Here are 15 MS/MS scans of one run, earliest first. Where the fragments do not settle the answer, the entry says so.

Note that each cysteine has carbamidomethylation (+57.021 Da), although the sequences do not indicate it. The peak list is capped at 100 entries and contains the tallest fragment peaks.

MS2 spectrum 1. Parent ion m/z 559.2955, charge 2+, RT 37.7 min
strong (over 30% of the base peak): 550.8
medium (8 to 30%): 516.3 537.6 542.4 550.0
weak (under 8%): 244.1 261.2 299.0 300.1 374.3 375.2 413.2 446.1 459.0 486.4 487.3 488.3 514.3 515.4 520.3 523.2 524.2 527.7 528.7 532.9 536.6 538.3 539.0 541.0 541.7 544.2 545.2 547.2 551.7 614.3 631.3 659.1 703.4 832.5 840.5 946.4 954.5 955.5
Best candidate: [+43.0058]-KNETDLLNK, 0.65; or K[+43.0058]NETDLLNK, 0.20
The fragments leave the site open.
Assignments (best match): 261.2 is y2, 487.3 is y4, 488.3 is y4 isotope, 516.3 is b4, 550.0 is precursor-H2O(2+), 614.3 is b5-NH3, 703.4 is y6, 946.4 is y8

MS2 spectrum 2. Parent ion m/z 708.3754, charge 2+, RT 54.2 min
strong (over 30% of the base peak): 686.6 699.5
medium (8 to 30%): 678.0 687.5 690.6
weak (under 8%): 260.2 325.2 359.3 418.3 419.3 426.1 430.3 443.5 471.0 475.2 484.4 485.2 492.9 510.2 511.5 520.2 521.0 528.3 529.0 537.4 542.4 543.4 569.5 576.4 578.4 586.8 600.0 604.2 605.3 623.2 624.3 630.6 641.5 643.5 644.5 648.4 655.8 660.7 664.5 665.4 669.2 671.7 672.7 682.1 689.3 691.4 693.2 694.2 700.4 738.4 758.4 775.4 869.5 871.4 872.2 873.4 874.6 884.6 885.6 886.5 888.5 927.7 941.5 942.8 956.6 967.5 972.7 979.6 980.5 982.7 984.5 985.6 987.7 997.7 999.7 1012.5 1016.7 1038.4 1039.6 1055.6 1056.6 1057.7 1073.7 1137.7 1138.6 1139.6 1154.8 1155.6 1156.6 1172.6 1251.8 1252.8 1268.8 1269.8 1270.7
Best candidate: ENVGQIDQITK[+43.0058]K, 0.80; or something else, 0.20
Assignments: 419.3 is y3, 510.2 is b5-H2O, 528.3 is b5, 586.8 is y10(2+), 623.2 is b6-H2O, 641.5 is b6, 699.5 is precursor-H2O(2+), 758.4 is y6-NH3, 775.4 is y6, 871.4 is y7-NH3, 872.2 is y7-NH3 isotope, 888.5 is y7, 979.6 is b9-H2O, 1056.6 is y9-NH3, 1057.7 is y9-NH3 isotope, 1073.7 is y9, 1154.8 is y10-H2O, 1155.6 is y10-NH3, 1156.6 is y10-NH3 isotope, 1268.8 is y11-H2O

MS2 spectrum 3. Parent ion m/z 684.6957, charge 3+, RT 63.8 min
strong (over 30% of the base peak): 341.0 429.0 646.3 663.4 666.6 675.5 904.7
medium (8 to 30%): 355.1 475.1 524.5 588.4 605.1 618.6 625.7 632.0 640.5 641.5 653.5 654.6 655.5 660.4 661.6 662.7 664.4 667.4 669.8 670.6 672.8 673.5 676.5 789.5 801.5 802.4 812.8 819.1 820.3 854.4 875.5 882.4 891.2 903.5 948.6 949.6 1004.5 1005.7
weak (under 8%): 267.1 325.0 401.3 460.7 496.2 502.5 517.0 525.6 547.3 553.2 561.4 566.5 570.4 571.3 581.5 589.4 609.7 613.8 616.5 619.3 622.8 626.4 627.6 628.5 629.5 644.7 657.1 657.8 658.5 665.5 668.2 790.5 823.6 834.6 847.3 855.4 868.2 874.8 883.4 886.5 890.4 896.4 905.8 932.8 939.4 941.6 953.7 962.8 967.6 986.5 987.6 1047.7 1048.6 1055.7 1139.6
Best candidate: DRGVPYLFVTNNSSRTPK at M+1, 0.99
Assignments: 475.1 is b8(2+), 524.5 is b9(2+), 570.4 is y5-H2O, 571.3 is y5-NH3, 588.4 is y5, 589.4 is y5 isotope, 632.0 is b11(2+), 646.3 is y17(3+), 673.5 is y12-H2O(2+), 675.5 is y6, 676.5 is y6 isotope, 789.5 is y7, 790.5 is y7 isotope, 801.5 is b7, 802.4 is b7 isotope, 812.8 is y14(2+), 903.5 is y8, 904.7 is b16(2+), 948.6 is b8, 949.6 is b8 isotope, 1004.5 is y9, 1005.7 is y9 isotope, 1047.7 is b9, 1048.6 is b9 isotope

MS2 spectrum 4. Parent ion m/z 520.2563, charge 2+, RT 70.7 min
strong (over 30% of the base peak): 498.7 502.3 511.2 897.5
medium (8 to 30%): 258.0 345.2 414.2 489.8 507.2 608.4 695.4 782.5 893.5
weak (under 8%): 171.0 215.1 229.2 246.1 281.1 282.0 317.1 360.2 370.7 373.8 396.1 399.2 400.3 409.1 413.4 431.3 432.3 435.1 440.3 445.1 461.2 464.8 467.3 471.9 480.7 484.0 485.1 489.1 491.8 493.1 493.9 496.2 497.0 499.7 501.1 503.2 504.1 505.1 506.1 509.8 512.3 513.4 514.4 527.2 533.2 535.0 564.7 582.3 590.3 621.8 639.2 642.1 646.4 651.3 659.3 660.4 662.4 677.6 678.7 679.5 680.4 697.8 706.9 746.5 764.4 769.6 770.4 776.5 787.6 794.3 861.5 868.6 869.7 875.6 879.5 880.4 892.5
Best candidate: [+43.0058]-VDSSTFNVK, 0.90
Assignments: 246.1 is y2, 258.0 is b2, 317.1 is a3, 345.2 is b3, 360.2 is y3, 414.2 is b4-H2O, 432.3 is b4, 507.2 is y4, 511.2 is precursor-H2O(2+), 608.4 is y5, 662.4 is b6-H2O, 695.4 is y6, 782.5 is y7, 794.3 is b7, 879.5 is y8-H2O, 893.5 is b8, 897.5 is y8

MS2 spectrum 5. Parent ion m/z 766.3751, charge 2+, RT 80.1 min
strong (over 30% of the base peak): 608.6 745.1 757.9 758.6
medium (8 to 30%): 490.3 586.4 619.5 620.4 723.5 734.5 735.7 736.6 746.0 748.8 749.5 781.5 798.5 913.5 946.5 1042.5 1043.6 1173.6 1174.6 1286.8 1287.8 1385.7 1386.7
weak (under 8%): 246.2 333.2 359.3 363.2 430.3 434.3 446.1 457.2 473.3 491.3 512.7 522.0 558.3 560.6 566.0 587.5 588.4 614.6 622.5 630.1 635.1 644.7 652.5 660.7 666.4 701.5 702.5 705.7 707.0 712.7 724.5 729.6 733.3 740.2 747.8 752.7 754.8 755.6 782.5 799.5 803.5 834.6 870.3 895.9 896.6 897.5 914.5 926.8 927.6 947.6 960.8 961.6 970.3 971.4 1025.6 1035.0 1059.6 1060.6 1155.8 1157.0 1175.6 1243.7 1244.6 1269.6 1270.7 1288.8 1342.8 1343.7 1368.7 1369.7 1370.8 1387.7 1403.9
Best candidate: [+43.0058]-GTDRIPDDEMLVK, 0.75; or something else, 0.25
Assignments: 359.3 is y3, 473.3 is b4, 490.3 is y4, 491.3 is y4 isotope, 586.4 is b5, 587.5 is b5 isotope, 608.6 is y10(2+), 619.5 is y5, 620.4 is y5 isotope, 666.4 is b6-NH3, 734.5 is y6, 757.9 is precursor-H2O(2+), 781.5 is b7-NH3, 782.5 is b7-NH3 isotope, 798.5 is b7, 799.5 is b7 isotope, 913.5 is b8, 914.5 is b8 isotope, 946.5 is y8, 947.6 is y8 isotope, 1025.6 is b9-NH3, 1042.5 is b9, 1043.6 is b9 isotope, 1059.6 is y9, 1173.6 is b10, 1174.6 is b10 isotope, 1269.6 is b11-NH3, 1286.8 is b11, 1287.8 is b11 isotope, 1368.7 is b12-NH3, 1369.7 is b12-NH3 isotope, 1385.7 is b12, 1386.7 is b12 isotope

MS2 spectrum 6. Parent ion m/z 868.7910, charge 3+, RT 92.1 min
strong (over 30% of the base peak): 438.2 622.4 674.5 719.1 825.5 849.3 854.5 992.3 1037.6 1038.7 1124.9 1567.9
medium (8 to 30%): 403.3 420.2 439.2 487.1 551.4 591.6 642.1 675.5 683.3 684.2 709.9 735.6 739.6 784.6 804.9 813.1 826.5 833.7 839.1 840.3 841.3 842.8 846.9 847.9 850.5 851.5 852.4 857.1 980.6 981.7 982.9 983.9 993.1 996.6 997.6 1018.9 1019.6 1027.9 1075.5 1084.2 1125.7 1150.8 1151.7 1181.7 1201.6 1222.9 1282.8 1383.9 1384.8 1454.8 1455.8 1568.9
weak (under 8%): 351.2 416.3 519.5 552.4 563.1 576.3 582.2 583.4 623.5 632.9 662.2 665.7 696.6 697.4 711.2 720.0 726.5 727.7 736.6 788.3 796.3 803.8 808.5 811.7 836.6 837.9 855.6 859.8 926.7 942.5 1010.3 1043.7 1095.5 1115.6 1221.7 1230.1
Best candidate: [+43.0058]-QAILNREQQGTTAIGMNIAIPHGK, 0.85; or something else, 0.15
Assignments: 420.2 is y4-H2O, 438.2 is y4, 439.2 is y4 isotope, 519.5 is y10(2+), 551.4 is y5, 552.4 is y5 isotope, 563.1 is b9(2+), 591.6 is b10(2+), 622.4 is y6, 623.5 is y6 isotope, 642.1 is b11(2+), 662.2 is y13(2+), 719.1 is b13-H2O(2+), 735.6 is y7, 739.6 is b6, 784.6 is b14(2+), 788.3 is y22(3+), 813.1 is b15(2+), 849.3 is y8, 851.5 is b7-NH3, 926.7 is b17-H2O(2+), 980.6 is y9, 981.7 is y9 isotope, 992.3 is b18(2+), 996.6 is b8, 997.6 is b8 isotope, 1019.6 is y10-H2O, 1027.9 is b19(2+), 1037.6 is y10, 1038.7 is y10 isotope, 1084.2 is b20(2+), 1124.9 is b9 or y21(2+), 1150.8 is y11, 1151.7 is y11 isotope, 1181.7 is b10 or y22(2+), 1201.6 is b22(2+), 1221.7 is y12, 1282.8 is b11, 1383.9 is b12, 1384.8 is b12 isotope, 1454.8 is b13, 1455.8 is b13 isotope, 1567.9 is b14, 1568.9 is b14 isotope

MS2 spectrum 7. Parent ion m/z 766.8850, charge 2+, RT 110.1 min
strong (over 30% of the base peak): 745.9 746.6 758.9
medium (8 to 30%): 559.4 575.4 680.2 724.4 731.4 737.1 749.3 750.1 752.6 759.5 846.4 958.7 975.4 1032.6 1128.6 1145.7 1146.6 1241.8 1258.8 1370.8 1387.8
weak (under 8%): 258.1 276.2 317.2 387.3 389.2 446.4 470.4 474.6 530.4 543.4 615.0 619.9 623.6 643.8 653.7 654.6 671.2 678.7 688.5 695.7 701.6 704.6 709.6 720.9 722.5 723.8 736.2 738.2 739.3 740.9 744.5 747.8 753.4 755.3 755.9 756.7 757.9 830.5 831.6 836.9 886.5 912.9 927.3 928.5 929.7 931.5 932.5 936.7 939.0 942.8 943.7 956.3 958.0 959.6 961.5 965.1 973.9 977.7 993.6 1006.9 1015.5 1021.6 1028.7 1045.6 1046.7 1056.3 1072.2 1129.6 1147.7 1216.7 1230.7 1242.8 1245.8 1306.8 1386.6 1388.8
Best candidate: [+43.0058]-MIVTNDQELEGLK, 0.35; or something else, 0.65
Assignments: 317.2 is y3, 387.3 is b3, 446.4 is y4, 470.4 is b4-H2O, 559.4 is y5, 680.2 is y12(2+), 688.5 is y6, 931.5 is y8, 956.3 is b8-H2O, 1045.6 is y9, 1128.6 is y10-H2O, 1216.7 is b10, 1386.6 is b12

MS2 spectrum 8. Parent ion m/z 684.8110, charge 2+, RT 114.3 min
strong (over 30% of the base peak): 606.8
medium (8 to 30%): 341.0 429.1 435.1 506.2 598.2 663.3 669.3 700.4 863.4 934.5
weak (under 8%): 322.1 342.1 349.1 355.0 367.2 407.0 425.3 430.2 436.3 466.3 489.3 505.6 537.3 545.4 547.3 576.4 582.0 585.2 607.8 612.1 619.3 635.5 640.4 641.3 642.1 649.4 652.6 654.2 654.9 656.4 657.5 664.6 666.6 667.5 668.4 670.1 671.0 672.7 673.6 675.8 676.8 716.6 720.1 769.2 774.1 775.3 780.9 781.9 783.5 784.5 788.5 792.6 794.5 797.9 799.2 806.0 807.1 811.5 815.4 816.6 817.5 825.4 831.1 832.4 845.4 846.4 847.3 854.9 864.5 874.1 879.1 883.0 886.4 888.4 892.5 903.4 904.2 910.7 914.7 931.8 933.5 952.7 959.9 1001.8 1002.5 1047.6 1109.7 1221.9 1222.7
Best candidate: [+43.0058]-YDLAYYTSMAK, 0.85; or something else, 0.15
Assignments: 435.1 is b3, 436.3 is y4, 506.2 is b4, 537.3 is y5, 669.3 is b5, 675.8 is precursor-H2O(2+), 700.4 is y6, 832.4 is b6, 863.4 is y7, 864.5 is y7 isotope, 933.5 is b7, 934.5 is y8, 1002.5 is b8-H2O

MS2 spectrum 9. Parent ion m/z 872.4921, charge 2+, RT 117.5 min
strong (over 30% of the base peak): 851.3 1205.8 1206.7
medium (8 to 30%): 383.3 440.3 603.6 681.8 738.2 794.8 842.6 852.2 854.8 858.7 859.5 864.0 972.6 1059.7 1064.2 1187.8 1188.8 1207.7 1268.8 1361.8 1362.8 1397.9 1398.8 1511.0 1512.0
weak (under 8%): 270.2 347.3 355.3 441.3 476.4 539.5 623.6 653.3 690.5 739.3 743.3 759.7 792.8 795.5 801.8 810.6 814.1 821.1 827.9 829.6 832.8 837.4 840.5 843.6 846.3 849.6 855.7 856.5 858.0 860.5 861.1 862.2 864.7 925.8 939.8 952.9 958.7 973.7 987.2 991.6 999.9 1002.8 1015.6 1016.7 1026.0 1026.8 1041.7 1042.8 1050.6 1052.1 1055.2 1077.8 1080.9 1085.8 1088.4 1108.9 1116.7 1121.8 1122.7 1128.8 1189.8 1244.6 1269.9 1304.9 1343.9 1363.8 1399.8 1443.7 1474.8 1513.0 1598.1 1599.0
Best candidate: [+43.0058]-LLIGVPGRSNAFEISK, 0.90
Assignments: 347.3 is y3, 355.3 is a3, 383.3 is b3, 440.3 is b4, 441.3 is b4 isotope, 476.4 is y4, 539.5 is b5, 603.6 is y11(2+), 623.6 is y5, 681.8 is y13(2+), 738.2 is y14(2+), 794.8 is y15(2+), 849.6 is b8, 1121.8 is b11, 1122.7 is b11 isotope, 1187.8 is y11-H2O, 1205.8 is y11, 1206.7 is y11 isotope, 1268.8 is b12, 1269.9 is b12 isotope, 1304.9 is y12, 1343.9 is y13-H2O, 1361.8 is y13, 1362.8 is y13 isotope, 1397.9 is b13, 1398.8 is b13 isotope, 1511.0 is b14, 1512.0 is b14 isotope, 1598.1 is b15, 1599.0 is b15 isotope

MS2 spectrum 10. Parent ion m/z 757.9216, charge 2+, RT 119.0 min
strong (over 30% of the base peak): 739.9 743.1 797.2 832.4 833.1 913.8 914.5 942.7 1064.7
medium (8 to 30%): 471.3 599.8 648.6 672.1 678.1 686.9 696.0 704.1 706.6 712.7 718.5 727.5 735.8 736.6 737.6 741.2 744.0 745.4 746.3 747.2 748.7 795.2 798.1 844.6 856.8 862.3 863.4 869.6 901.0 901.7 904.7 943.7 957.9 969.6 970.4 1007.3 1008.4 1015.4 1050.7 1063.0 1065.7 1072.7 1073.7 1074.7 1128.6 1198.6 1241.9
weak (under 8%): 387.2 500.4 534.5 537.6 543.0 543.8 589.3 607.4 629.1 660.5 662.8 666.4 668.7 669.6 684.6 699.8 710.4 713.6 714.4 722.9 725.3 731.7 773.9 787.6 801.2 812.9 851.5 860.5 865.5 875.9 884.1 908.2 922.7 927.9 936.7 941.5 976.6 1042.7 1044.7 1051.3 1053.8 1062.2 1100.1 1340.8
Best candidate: [+43.0058]-VSQLSTCPVLIVR, 0.40; or something else, 0.60
Assignments: 387.2 is y3, 471.3 is b4, 500.4 is y4, 686.9 is y12(2+), 1015.4 is b9, 1044.7 is y9, 1128.6 is b10, 1340.8 is b12

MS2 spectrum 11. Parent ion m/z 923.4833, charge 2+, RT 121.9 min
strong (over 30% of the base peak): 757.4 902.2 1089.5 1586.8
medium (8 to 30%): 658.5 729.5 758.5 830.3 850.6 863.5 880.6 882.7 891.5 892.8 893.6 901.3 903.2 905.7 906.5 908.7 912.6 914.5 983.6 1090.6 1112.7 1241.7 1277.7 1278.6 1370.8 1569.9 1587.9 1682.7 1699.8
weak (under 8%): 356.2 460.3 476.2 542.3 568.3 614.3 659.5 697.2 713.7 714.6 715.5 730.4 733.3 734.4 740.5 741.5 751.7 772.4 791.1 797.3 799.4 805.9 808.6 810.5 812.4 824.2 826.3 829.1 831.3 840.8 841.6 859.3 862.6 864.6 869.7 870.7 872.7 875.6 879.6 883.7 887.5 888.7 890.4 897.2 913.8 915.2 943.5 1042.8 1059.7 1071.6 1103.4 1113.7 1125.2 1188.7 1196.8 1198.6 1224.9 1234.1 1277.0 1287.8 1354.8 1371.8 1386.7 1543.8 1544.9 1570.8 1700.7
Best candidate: [+43.0058]-IFRVVVPEEEETDIK, 0.85; or something else, 0.15
Assignments: 460.3 is b3, 476.2 is y4, 542.3 is b4-NH3, 658.5 is b5, 659.5 is b5 isotope, 729.5 is a6, 734.4 is y6, 740.5 is b6-NH3, 757.4 is b6, 758.5 is b6 isotope, 850.6 is b14(2+), 863.5 is y7, 864.6 is y7 isotope, 914.5 is precursor-H2O(2+), 983.6 is b8, 1071.6 is y9-H2O, 1089.5 is y9, 1090.6 is y9 isotope, 1112.7 is b9, 1113.7 is b9 isotope, 1188.7 is y10, 1241.7 is b10, 1370.8 is b11, 1371.8 is b11 isotope, 1386.7 is y12, 1569.9 is b13-NH3, 1570.8 is b13-NH3 isotope, 1586.8 is b13, 1587.9 is b13 isotope, 1699.8 is b14, 1700.7 is b14 isotope

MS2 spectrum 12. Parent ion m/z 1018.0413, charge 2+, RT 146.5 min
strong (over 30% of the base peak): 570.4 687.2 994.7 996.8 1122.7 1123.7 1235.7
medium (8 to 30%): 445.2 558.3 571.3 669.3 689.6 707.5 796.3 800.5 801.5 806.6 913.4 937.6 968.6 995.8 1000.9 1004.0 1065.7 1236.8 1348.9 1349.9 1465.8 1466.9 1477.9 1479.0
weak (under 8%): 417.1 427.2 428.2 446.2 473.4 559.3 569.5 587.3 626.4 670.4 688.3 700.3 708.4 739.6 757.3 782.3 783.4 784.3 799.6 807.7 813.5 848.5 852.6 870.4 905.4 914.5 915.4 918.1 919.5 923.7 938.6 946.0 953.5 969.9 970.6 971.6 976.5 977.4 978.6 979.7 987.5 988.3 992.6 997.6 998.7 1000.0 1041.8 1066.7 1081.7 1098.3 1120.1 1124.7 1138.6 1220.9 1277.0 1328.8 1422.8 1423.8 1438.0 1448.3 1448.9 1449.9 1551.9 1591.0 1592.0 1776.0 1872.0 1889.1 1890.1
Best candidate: [+43.0058]-GTGWIEILGAGMVHPNVLK, 0.55; or something else, 0.45
Assignments: 427.2 is b4-H2O, 445.2 is b4, 446.2 is b4 isotope, 473.4 is y4, 558.3 is b5, 559.3 is b5 isotope, 570.4 is y5, 571.3 is y5 isotope, 669.3 is b6-H2O, 687.2 is b6, 688.3 is b6 isotope, 689.6 is y6-H2O, 707.5 is y6, 708.4 is y6 isotope, 782.3 is b7-H2O, 796.3 is y15(2+), 800.5 is b7, 801.5 is b7 isotope, 806.6 is y7, 807.7 is y7 isotope, 913.4 is b8, 914.5 is b8 isotope, 919.5 is y8-H2O, 937.6 is y8, 938.6 is y8 isotope, 970.6 is b9, 976.5 is y9-H2O, 994.7 is y9, 995.8 is y9 isotope, 1065.7 is y10, 1066.7 is y10 isotope, 1122.7 is y11, 1123.7 is y11 isotope, 1235.7 is y12, 1236.8 is y12 isotope, 1328.8 is b13, 1348.9 is y13, 1349.9 is y13 isotope, 1465.8 is b14, 1466.9 is b14 isotope, 1477.9 is y14, 1479.0 is y14 isotope, 1591.0 is y15, 1592.0 is y15 isotope, 1776.0 is b17, 1872.0 is b18-NH3, 1889.1 is b18, 1890.1 is b18 isotope

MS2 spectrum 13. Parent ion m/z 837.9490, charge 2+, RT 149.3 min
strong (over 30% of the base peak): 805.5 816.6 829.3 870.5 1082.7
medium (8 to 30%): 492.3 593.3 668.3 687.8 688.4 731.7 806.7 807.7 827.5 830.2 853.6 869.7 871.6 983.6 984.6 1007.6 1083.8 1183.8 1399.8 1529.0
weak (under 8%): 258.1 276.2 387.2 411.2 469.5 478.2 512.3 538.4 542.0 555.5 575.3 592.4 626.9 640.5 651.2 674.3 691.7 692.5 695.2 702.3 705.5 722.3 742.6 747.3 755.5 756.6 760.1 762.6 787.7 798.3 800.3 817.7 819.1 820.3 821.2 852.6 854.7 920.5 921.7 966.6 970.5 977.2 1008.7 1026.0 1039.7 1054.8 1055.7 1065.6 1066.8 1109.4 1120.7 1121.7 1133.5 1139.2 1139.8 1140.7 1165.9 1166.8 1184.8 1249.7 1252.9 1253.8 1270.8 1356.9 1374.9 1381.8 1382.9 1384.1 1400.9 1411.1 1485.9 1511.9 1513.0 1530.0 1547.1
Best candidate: [+43.0058]-ILREISDLVTSEEK, 0.90
Assignments: 258.1 is y2-H2O, 276.2 is y2, 387.2 is y3-H2O, 492.3 is y4, 538.4 is b4-NH3, 555.5 is b4, 575.3 is y5-H2O, 593.3 is y5, 668.3 is b5, 692.5 is y6, 755.5 is b6, 756.6 is b6 isotope, 805.5 is y7, 829.3 is precursor-H2O(2+), 853.6 is b7-NH3, 854.7 is b7-NH3 isotope, 870.5 is b7, 871.6 is b7 isotope, 920.5 is y8, 966.6 is b8-NH3, 983.6 is b8, 984.6 is b8 isotope, 1007.6 is y9, 1008.7 is y9 isotope, 1065.6 is b9-NH3, 1066.8 is b9-NH3 isotope, 1082.7 is b9, 1083.8 is b9 isotope, 1120.7 is y10, 1121.7 is y10 isotope, 1166.8 is b10-NH3, 1183.8 is b10, 1184.8 is b10 isotope, 1249.7 is y11, 1270.8 is b11, 1381.8 is b12-H2O, 1399.8 is b12, 1400.9 is b12 isotope, 1529.0 is b13, 1530.0 is b13 isotope

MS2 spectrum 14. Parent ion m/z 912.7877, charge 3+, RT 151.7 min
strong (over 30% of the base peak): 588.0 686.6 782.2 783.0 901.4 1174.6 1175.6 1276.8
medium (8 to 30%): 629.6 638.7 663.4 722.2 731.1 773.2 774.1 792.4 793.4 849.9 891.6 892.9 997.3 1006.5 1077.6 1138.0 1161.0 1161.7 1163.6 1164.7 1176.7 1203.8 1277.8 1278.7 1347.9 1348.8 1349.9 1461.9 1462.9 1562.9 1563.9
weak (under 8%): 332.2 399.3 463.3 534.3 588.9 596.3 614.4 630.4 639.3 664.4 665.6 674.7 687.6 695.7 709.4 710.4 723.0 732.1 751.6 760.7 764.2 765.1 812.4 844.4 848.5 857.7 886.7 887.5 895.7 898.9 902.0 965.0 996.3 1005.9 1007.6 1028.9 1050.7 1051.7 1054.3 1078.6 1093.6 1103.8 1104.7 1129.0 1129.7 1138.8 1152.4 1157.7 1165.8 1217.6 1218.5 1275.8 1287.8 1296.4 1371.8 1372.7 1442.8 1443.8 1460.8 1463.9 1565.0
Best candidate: [+43.0058]-ELLNTLADHLLANTPADVEEAMGQK, 0.80; or something else, 0.20
Assignments: 399.3 is b3, 463.3 is y4, 534.3 is y5, 588.0 is y11(2+), 614.4 is b5, 629.6 is y12-H2O(2+), 638.7 is y12(2+), 663.4 is y6, 664.4 is y6 isotope, 686.6 is y13-H2O(2+), 731.1 is y14(2+), 773.2 is b14-H2O(2+), 782.2 is b14(2+), 792.4 is y7, 793.4 is y7 isotope, 891.6 is y8, 1006.5 is y9, 1007.6 is y9 isotope, 1050.7 is b9, 1051.7 is b9 isotope, 1077.6 is y10, 1078.6 is y10 isotope, 1138.0 is b21(2+), 1163.6 is b10, 1174.6 is y11, 1175.6 is y11 isotope, 1275.8 is y12, 1276.8 is b11, 1277.8 is b11 isotope, 1347.9 is b12, 1348.8 is b12 isotope, 1372.7 is y13-NH3, 1460.8 is y14, 1461.9 is b13, 1462.9 is b13 isotope, 1562.9 is b14, 1563.9 is b14 isotope

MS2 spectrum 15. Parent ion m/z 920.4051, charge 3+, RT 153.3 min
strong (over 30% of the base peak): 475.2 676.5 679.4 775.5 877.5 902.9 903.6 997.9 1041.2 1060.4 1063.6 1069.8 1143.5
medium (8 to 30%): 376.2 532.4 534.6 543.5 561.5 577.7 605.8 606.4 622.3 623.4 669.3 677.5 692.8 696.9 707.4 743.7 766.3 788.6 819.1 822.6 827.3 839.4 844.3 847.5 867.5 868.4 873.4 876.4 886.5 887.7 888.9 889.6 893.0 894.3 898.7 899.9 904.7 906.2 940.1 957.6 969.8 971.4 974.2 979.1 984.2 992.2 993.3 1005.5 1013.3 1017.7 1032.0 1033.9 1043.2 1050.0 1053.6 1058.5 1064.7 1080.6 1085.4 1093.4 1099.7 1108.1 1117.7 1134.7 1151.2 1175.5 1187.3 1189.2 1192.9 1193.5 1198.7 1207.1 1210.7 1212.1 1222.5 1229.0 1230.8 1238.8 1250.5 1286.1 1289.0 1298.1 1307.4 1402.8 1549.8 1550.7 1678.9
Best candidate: [+43.0058]-TCAVFGSGDTAYEFFCGAVDTLEAK, 0.90
Assignments: 376.2 is b3, 475.2 is b4, 532.4 is y10(2+), 561.5 is y5, 622.3 is b5, 676.5 is y6, 677.5 is y6 isotope, 679.4 is b6 or y12(2+), 775.5 is y7, 886.5 is y9-NH3, 903.6 is y9, 904.7 is y9 isotope, 957.6 is b17(2+), 997.9 is y18(2+), 1041.2 is y19(2+), 1063.6 is y10, 1064.7 is y10 isotope, 1069.8 is y20(2+), 1143.5 is y21(2+), 1192.9 is y22(2+), 1207.1 is b22(2+), 1210.7 is y11, 1298.1 is b24-H2O(2+), 1307.4 is b24(2+)

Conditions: Taxon: Bacillus subtilis subsp. subtilis str. 168. Sample conditions: strain: 168 trp+; material: cells; extract: Lys-C digest; method: LTQ Orbitrap Elite, CID. Note that fragmentation was by CID. Low-resolution MS/MS; allow 0.5 m/z on fragment masses.